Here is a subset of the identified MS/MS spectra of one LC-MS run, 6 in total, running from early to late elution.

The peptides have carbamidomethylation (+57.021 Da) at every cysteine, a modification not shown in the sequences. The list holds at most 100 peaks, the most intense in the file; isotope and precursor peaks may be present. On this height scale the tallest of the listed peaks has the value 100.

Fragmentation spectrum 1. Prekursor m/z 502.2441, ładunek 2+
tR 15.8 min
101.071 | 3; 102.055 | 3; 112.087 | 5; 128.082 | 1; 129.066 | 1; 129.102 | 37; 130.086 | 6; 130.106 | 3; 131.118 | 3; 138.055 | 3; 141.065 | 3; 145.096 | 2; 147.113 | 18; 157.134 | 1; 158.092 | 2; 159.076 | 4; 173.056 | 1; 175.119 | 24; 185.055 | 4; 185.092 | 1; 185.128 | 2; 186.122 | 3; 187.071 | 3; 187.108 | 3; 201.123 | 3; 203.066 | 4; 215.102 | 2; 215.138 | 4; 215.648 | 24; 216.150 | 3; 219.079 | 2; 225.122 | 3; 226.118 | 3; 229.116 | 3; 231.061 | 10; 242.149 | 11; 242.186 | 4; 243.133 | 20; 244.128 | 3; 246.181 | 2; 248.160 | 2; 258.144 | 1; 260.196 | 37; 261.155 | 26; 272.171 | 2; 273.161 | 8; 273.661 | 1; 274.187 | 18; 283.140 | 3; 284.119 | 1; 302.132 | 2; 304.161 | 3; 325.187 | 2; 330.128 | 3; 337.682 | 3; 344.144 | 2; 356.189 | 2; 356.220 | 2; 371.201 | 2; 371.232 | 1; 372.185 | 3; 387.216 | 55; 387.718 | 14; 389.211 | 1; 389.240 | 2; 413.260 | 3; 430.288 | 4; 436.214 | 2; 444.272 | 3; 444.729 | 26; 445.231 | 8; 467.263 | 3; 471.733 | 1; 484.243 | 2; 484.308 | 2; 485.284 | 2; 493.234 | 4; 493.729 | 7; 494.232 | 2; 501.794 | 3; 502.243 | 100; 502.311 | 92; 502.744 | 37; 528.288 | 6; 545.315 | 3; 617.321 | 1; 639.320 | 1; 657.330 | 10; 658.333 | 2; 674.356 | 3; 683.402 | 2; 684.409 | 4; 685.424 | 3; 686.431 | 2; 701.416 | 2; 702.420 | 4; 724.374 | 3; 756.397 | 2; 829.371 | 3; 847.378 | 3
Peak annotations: 175.119: y(1); 430.288: y(3); 545.315: y(4); 273.161: y(4)++; 674.356: y(5); 337.682: y(5)++; 387.216: y(6)++; 444.729: y(7)++; 231.061: b(2); 330.128: b(3); 829.371: b(7); 158.092: y(1)-NH3; 413.260: y(3)-NH3; 528.288: y(4)-NH3; 657.330: y(5)-NH3; 756.397: y(6)-NH3; 436.214: y(7)-NH3++; 203.066: a(2); 302.132: a(3); 493.234: precursor-H2O++; 493.729: precursor-NH3++; 502.243: precursor++; 344.144: int DVE; 371.201: int DVR; 102.055: Imm-E; 112.087: Imm-R-NH3; 273.661: y(4)++ iso1; 387.718: y(6)++ iso1; 445.231: y(7)++ iso1; 494.232: precursor-NH3++ iso1; 502.744: precursor++ iso1; 658.333: y(5)-NH3 iso1
Proposed sequence: DDVEDVRR, probability 98%
Elemental formula: C39H66N14O17
Share of listed intensity explained: 46%
Bonds covered: 6 of 7
Order not shown by the fragments: V6-R7

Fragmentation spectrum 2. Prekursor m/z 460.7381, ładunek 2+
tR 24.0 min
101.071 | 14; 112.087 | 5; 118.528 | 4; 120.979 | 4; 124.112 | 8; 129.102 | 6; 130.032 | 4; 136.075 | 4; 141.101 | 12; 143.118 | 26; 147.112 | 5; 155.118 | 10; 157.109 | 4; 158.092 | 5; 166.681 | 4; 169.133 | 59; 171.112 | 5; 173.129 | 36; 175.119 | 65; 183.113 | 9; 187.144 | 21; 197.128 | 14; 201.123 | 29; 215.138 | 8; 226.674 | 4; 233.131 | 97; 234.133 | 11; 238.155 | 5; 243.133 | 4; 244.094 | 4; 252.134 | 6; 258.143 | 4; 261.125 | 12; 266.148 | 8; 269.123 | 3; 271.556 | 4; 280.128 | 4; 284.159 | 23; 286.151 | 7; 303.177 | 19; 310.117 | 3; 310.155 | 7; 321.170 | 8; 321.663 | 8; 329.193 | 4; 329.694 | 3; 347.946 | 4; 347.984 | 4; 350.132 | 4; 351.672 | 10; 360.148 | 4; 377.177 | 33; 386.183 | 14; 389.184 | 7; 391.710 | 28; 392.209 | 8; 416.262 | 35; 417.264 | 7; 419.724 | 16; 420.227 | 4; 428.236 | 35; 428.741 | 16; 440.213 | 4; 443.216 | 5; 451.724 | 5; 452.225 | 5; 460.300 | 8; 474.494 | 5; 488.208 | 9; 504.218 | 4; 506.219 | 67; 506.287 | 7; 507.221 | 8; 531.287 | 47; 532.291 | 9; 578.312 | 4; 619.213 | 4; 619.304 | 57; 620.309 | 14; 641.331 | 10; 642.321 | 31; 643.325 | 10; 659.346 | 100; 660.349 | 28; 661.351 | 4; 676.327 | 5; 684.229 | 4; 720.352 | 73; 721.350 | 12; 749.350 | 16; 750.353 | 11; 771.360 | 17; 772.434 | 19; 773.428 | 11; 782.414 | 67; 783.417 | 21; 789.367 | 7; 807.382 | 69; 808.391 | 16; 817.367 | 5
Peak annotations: 175.119: y(1); 377.177: y(3); 506.219: y(4); 619.304: y(5); 310.155: y(5)++; 720.352: y(6); 807.382: y(7); 201.123: b(2); 157.109: y(1)-H2O; 158.092: y(1)-NH3; 360.148: y(3)-NH3; 488.208: y(4)-H2O; 351.672: y(6)-H2O++; 789.367: y(7)-H2O; 183.113: b(2)-H2O; 284.159: b(3)-H2O; 173.129: a(2); 452.225: precursor-NH3++; 112.087: Imm-R-NH3; 507.221: y(4) iso1; 620.309: y(5) iso1; 721.350: y(6) iso1; 808.391: y(7) iso1
Proposed sequence: LSTLESDR, probability 99%
Elemental formula: C37H65N11O16
Share of listed intensity explained: 35%
Bonds covered: 6 of 7
Order not shown by the fragments: S6-D7

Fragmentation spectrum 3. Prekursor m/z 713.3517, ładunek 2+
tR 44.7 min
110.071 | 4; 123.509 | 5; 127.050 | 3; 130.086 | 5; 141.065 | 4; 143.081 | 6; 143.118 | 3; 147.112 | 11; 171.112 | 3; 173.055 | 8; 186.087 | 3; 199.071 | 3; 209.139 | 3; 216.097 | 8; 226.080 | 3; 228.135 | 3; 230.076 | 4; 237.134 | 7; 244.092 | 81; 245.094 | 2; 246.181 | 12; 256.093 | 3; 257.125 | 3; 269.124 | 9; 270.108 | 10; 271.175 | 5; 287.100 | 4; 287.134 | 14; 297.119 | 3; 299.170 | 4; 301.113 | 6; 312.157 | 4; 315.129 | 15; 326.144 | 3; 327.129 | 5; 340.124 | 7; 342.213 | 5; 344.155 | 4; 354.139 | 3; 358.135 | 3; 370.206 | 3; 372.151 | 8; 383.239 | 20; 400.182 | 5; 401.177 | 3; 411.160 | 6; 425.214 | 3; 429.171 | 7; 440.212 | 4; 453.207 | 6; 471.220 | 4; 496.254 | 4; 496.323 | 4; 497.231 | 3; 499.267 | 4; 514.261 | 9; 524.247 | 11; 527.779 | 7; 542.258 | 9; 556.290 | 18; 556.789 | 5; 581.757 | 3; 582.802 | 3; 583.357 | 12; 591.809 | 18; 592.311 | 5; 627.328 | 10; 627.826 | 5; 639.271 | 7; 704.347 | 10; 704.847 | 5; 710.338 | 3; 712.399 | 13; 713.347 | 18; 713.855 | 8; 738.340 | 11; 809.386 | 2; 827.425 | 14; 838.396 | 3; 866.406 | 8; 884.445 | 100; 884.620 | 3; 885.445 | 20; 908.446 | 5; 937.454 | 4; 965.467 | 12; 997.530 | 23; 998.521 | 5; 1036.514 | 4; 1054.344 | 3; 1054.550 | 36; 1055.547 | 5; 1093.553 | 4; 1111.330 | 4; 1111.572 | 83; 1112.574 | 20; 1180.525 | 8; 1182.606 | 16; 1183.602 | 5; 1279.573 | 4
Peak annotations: 147.112: y(1); 246.181: y(2); 383.239: y(3); 496.323: y(4); 583.357: y(5); 827.425: y(7); 884.445: y(8); 997.530: y(9); 499.267: y(9)++; 1054.550: y(10); 527.779: y(10)++; 1111.572: y(11); 556.290: y(11)++; 1182.606: y(12); 591.809: y(12)++; 627.328: y(13)++; 173.055: b(2); 244.092: b(3); 315.129: b(4); 372.151: b(5); 429.171: b(6); 542.258: b(7); 1180.525: b(13); 130.086: y(1)-NH3; 1093.553: y(11)-H2O; 582.802: y(12)-H2O++; 226.080: b(3)-H2O; 297.119: b(4)-H2O; 354.139: b(5)-H2O; 411.160: b(6)-H2O; 524.247: b(7)-H2O; 581.757: b(13)-H2O++; 216.097: a(3); 287.134: a(4); 344.155: a(5); 401.177: a(6); 514.261: a(7); 704.347: precursor-H2O++; 713.347: precursor++; 143.081: int AA; 143.118: int GL-CO; 171.112: int GL; 186.087: int AGG; 209.139: int HV-CO; 228.135: int GGL; 237.134: int HV; 257.125: int AAGG; 299.170: int AGGL; 110.071: Imm-H; 245.094: b(3) iso1; 556.789: y(11)++ iso1; 592.311: y(12)++ iso1; 627.826: y(13)++ iso1; 704.847: precursor-H2O++ iso1; 885.445: y(8) iso1; 1055.547: y(10) iso1; 1112.574: y(11) iso1; 1183.602: y(12) iso1
Proposed sequence: GDAAGGLGDESLHVK, probability 99%
Elemental formula: C59H96N18O23
Share of listed intensity explained: 78%
Bonds covered: 12 of 14
Protein's organism: Marchantia polymorpha
Order not shown by the fragments: G1-D2, D9-E10

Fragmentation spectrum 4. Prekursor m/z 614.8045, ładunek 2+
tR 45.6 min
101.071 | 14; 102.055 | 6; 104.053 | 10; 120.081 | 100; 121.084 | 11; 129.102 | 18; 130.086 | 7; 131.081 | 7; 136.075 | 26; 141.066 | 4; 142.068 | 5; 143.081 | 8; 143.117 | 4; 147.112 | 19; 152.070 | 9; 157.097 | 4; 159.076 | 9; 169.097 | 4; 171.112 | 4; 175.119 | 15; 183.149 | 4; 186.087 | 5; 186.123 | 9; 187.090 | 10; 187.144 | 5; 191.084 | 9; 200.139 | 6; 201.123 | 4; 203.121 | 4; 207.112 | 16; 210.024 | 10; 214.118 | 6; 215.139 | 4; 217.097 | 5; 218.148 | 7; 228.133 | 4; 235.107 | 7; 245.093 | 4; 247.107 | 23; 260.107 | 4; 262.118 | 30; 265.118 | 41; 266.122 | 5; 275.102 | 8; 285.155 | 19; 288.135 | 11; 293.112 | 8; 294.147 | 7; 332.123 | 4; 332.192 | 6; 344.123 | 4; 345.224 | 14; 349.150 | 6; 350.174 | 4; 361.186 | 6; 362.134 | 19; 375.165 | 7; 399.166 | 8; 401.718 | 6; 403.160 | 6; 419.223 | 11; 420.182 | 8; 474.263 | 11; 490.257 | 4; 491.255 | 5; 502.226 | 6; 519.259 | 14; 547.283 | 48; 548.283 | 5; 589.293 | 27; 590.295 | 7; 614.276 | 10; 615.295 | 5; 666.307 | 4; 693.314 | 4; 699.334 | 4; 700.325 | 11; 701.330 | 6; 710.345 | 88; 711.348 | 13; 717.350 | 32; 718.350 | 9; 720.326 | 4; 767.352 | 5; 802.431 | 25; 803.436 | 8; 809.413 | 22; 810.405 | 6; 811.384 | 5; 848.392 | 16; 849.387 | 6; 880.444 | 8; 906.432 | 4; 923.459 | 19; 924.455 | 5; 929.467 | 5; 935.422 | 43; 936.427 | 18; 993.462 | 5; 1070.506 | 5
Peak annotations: 147.112: y(1); 218.148: y(2); 332.192: y(3); 419.223: y(4); 490.257: y(5); 547.283: y(6); 710.345: y(7); 809.413: y(8); 923.459: y(9); 1070.506: y(10); 159.076: b(2); 420.182: b(4); 519.259: b(5); 129.102: y(1)-H2O; 130.086: y(1)-NH3; 200.139: y(2)-H2O; 201.123: y(2)-NH3; 693.314: y(7)-NH3; 906.432: y(9)-NH3; 141.066: b(2)-H2O; 288.135: b(3)-H2O; 403.160: b(4)-NH3; 502.226: b(5)-NH3; 131.081: a(2); 349.150: int SFN; 361.186: int FNV; 120.081: Imm-F; 136.075: Imm-Y; 121.084: Imm-F iso1; 548.283: y(6) iso1; 711.348: y(7) iso1; 924.455: y(9) iso1
Proposed sequence: ASFNVYGASNAK, probability 99%
Elemental formula: C54H81N15O18
Share of listed intensity explained: 43%
Bonds covered: 10 of 11
Order not shown by the fragments: A1-S2
Further peaks fit a co-eluting peptide: EYSMQDEGLR/2 at m/z 614.27, with 175.119: y(1); 293.112: b(2); 345.224: y(3); 474.263: y(4); 589.293: y(5); 717.350: y(6); 848.392: y(7); 935.422: y(8)

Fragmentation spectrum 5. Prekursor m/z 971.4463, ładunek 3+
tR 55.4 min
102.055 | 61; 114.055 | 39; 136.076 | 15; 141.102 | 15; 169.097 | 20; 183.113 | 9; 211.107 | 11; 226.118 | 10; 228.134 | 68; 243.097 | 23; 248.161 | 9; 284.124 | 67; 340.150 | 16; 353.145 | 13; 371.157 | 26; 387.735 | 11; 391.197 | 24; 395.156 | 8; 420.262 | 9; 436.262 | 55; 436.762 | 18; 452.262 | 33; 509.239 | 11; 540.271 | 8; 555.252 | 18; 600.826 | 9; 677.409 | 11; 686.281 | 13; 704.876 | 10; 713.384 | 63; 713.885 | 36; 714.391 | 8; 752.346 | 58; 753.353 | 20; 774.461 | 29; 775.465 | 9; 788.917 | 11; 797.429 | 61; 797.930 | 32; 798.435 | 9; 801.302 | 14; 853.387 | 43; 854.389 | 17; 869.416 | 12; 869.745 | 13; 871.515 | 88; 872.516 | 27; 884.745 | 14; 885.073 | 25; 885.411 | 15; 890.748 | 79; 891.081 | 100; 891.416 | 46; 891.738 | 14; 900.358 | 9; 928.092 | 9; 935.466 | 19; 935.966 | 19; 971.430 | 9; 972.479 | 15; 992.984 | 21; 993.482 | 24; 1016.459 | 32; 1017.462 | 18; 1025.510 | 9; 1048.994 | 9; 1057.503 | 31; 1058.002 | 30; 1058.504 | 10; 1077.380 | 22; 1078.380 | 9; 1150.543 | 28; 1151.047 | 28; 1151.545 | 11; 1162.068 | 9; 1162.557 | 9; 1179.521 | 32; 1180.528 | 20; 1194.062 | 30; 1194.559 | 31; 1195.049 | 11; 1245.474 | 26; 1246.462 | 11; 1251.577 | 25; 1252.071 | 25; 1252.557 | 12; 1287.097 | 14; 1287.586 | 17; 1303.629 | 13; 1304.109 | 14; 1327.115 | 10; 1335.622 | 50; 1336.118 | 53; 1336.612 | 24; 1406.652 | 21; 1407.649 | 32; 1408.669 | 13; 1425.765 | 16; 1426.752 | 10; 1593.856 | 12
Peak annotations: 452.262: y(4); 677.409: y(6); 774.461: y(7); 387.735: y(7)++; 871.515: y(8); 436.262: y(8)++; 600.826: y(11)++; 1425.765: y(13); 713.384: y(13)++; 1593.856: y(15); 797.429: y(15)++; 935.466: y(17)++; 992.984: y(18)++; 1057.503: y(19)++; 1150.543: y(20)++; 1194.062: y(21)++; 1251.577: y(22)++; 1287.097: y(23)++; 1335.622: y(24)++; 890.748: y(24)+++; 114.055: b(1); 243.097: b(2); 340.150: b(3); 704.876: y(13)-NH3++; 788.917: y(15)-NH3++; 1025.510: y(19)-CH4SO++; 1162.068: y(21)-CH4SO++; 141.102: int PA-CO; 169.097: int PA; 226.118: int PQ; 284.124: int PAD; 371.157: int PADS; 420.262: int PPPK; 555.252: int PQSNQ; 686.281: int PADSWE; 102.055: Imm-E; 436.762: y(8)++ iso1; 713.885: y(13)++ iso1; 714.391: y(13)++ iso2; 775.465: y(7) iso1; 797.930: y(15)++ iso1; 798.435: y(15)++ iso2; 872.516: y(8) iso1; 891.081: y(24)+++ iso1; 891.416: y(24)+++ iso2; 935.966: y(17)++ iso1; 993.482: y(18)++ iso1; 1058.002: y(19)++ iso1; 1058.504: y(19)++ iso2; 1151.047: y(20)++ iso1; 1151.545: y(20)++ iso2; 1194.559: y(21)++ iso1; 1252.071: y(22)++ iso1; 1336.118: y(24)++ iso1; 1336.612: y(24)++ iso2
Proposed sequence: (+42.01)-AEPADSWEDM(+15.99)EPAPQSNQPPPKPAHK, probability 99%
Elemental formula: C126H186N34O44S
Share of listed intensity explained: 66%
Bonds covered: 16 of 25
Order not shown by the fragments: M10-E11, P12-A13, P14-Q15, S16-Q18, P21-K22, P23-K26

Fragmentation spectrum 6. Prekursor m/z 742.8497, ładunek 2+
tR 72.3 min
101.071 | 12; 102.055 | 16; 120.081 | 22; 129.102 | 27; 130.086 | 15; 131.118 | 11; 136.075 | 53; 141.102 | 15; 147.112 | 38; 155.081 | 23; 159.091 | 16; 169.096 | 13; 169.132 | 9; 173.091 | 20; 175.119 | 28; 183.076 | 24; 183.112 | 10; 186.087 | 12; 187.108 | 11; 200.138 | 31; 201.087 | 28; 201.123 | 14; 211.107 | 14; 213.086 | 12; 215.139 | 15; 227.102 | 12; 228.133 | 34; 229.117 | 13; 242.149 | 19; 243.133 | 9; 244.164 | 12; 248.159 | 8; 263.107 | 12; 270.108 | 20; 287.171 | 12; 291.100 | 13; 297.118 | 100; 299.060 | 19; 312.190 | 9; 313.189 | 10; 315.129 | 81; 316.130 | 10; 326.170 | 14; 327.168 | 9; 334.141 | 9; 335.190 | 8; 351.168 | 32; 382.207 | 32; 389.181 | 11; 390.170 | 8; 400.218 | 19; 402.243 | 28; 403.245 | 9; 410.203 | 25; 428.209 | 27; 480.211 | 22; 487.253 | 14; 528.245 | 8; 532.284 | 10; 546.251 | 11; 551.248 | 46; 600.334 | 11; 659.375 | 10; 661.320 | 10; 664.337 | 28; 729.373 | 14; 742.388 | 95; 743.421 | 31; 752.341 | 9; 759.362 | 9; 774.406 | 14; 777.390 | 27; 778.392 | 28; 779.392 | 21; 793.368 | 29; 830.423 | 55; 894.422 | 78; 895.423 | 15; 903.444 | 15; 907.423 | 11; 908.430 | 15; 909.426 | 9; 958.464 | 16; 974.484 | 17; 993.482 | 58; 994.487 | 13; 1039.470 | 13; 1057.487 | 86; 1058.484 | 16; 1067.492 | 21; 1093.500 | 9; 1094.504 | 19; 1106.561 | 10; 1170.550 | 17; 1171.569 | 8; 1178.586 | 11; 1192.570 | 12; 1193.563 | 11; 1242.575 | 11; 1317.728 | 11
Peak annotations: 147.112: y(1); 351.168: y(3); 480.211: y(4); 551.248: y(5); 664.337: y(6); 793.368: y(7); 894.422: y(8); 1057.487: y(9); 201.087: b(2); 315.129: b(3); 428.209: b(4); 129.102: y(1)-H2O; 130.086: y(1)-NH3; 287.171: y(3)-CH4SO; 334.141: y(3)-NH3; 487.253: y(5)-CH4SO; 600.334: y(6)-CH4SO; 729.373: y(7)-CH4SO; 830.423: y(8)-CH4SO; 993.482: y(9)-CH4SO; 1039.470: y(9)-H2O; 183.076: b(2)-H2O; 297.118: b(3)-H2O; 410.203: b(4)-H2O; 102.055: a(1); 173.091: a(2); 400.218: a(4); 186.087: int AN; 200.138: int NL-CO; 215.139: int EI-CO; 228.133: int NL; 243.133: int EI; 136.075: Imm-Y; 316.130: b(3) iso1; 895.423: y(8) iso1; 994.487: y(9)-CH4SO iso1; 1058.484: y(9) iso1
Proposed sequence: EANLYTEIAEGM(+15.99)K, probability 99%
Elemental formula: C63H101N15O24S
Share of listed intensity explained: 54%
Bonds covered: 10 of 12
Order not shown by the fragments: E1-A2, G11-M12

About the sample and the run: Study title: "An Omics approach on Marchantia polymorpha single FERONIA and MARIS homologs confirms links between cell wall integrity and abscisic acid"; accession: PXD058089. Sample species: Marchantia polymorpha. Experimental condition: run type: fraction series; material: thallus with rhizoids; pooled conditions: Tak-1, Tak-2, Mpfer-1, Mpmri-1; extract: strong cation exchange fractionation; fraction: SCX fraction 5. The protease here was trypsin. The fragmentation method was HCD, and the measurements were made on Q Exactive Plus.